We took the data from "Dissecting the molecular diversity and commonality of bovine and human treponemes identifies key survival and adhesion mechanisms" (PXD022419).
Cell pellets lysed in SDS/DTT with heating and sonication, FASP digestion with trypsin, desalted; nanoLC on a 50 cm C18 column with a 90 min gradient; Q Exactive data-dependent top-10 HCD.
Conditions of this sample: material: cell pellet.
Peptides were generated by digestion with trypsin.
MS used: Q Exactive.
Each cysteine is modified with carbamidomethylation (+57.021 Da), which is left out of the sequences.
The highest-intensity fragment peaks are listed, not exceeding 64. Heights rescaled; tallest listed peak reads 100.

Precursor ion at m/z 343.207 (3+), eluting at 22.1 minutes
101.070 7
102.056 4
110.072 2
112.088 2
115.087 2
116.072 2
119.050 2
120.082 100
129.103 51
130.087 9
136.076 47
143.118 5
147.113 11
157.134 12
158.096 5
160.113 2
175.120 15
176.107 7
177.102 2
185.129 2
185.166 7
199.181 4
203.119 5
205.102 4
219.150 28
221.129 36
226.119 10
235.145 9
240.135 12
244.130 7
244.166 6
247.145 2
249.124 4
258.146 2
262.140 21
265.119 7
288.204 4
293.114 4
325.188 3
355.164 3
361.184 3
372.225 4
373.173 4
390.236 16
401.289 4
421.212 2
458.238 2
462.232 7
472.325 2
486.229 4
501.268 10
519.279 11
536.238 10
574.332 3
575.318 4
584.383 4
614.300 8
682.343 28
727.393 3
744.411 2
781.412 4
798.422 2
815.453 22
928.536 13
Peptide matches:
  VLAINRGER [90%]
Molecular formula: C43H78N16O13
Monoisotopic mass: 1026.5934 Da
Share of listed intensity explained: 13%
Cleavages seen: 5 of 8
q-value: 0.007
Stretches of unproven order: I4-R6, G7-E8
Ion assignments:
101.070 7 unknown
102.056 4 immonium E
110.072 2 unknown
112.088 2 immonium R-NH3
115.087 2 unknown
116.072 2 unknown
119.050 2 unknown
120.082 100 unknown
129.103 51 unknown
130.087 9 unknown
136.076 47 unknown
143.118 5 unknown
147.113 11 unknown
157.134 12 unknown
158.096 5 unknown
160.113 2 unknown
175.120 15 y(1)
176.107 7 unknown
177.102 2 unknown
185.129 2 unknown
185.166 7 a(2)
199.181 4 unknown
203.119 5 unknown
205.102 4 unknown
219.150 28 unknown
221.129 36 unknown
226.119 10 unknown
235.145 9 unknown
240.135 12 unknown
244.130 7 unknown
244.166 6 unknown
247.145 2 unknown
249.124 4 unknown
258.146 2 unknown
262.140 21 unknown
265.119 7 unknown
288.204 4 unknown
293.114 4 unknown
325.188 3 unknown
355.164 3 unknown
361.184 3 y(3)
372.225 4 unknown
373.173 4 unknown
390.236 16 unknown
401.289 4 unknown
421.212 2 unknown
458.238 2 unknown
462.232 7 unknown
472.325 2 unknown
486.229 4 unknown
501.268 10 unknown
519.279 11 unknown
536.238 10 unknown
574.332 3 unknown
575.318 4 unknown
584.383 4 unknown
614.300 8 y(5)-NH3
682.343 28 unknown
727.393 3 y(6)-NH3
744.411 2 y(6)
781.412 4 unknown
798.422 2 y(7)-NH3
815.453 22 y(7)
928.536 13 y(8)
Probable second peptide in the scan: TFVYEKDK (3+, m/z 343.85): y(1) 147.11, b(2) 249.12, y(2) 262.14, y(3) 390.24, y(4) 519.28, y(5) 682.34, y(6) 781.41